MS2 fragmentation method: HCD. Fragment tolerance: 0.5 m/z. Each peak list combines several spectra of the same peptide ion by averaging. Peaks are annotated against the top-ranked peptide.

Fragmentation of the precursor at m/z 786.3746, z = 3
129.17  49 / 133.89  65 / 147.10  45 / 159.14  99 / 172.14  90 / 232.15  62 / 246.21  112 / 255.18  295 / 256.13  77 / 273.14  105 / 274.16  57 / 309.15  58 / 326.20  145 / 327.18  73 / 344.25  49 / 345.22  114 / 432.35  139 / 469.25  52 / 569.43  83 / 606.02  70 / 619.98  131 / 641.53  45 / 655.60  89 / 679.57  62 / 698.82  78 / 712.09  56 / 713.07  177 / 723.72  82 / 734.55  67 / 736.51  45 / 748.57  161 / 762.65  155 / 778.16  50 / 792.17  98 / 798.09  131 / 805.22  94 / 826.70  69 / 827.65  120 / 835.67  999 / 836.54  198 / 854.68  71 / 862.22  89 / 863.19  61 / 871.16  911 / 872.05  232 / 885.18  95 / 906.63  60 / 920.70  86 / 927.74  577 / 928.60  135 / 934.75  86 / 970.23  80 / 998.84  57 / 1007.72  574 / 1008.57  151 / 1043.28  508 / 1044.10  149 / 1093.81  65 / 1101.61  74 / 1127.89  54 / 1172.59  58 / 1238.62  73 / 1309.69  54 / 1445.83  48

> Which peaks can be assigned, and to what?
y13++	835.67
y14++	871.16
y15++	927.74
y16++	1007.72
y17++	1043.28
b3-H2O	255.18
y19+++	748.57
b4-H2O	326.20
y3	432.35
y2	246.21
b3	273.14
imm. W	159.14
b2	172.14
y14-H2O++	862.22
y4	569.43
y18++	1093.81
y1-H2O	129.17
b4	344.25
y11++	736.51
y1	147.10

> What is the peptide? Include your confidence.
NGTAC[+57.0215]LAPTNPRDEYQHWVK
ID confidence: 99%

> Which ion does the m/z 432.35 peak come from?
The identity of the m/z 432.35 peak is y3: the last 3 residues (WVK), charge 1+.

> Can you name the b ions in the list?
b2, b3 and b4.

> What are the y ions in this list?
y1, y2, y3, y4, y11, y13, y14, y15, y16, y17, y18 and y19.